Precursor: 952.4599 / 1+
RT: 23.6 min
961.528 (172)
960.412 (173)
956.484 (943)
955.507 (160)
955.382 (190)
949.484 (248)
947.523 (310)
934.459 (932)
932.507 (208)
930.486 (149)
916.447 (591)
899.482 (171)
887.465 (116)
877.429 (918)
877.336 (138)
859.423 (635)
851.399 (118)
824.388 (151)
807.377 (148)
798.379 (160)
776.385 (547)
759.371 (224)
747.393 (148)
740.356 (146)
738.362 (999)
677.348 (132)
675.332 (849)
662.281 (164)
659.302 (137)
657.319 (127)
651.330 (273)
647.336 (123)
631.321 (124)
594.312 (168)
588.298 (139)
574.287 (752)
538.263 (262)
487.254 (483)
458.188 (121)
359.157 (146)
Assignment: VDSGKSTTTG [99%]
Modifications: none | Elemental formula: C37H65N11O18 | Calculated mass: 951.4509 Da | Intensity explained: 55% | Cleavages seen: 8 of 9 | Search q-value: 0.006 | Stretches of unproven order: V1-D2
Peak labels:
- 359.157: b(4)
- 487.254: b(5)
- 574.287: b(6)
- 594.312: y(6)
- 647.336: a(7)
- 651.330: y(7)
- 657.319: b(7)-H2O
- 675.332: b(7)
- 738.362: y(8)
- 776.385: b(8)
- 859.423: b(9)-H2O
- 877.429: b(9)
- 934.459: precursor-H2O

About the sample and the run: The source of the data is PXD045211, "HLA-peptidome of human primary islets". Sampled organism(s): Homo sapiens. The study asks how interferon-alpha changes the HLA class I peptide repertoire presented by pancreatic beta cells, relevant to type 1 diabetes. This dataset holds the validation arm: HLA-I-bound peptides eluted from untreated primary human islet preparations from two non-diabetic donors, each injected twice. Conditions of this sample: material: pancreatic islets; clinical group: non-diabetic donor; treatment: none (untreated); extract: HLA class I-bound peptides (W6/32 immunoprecipitation). The workflow contained no protease digestion step. Source instrument: timsTOF SCP.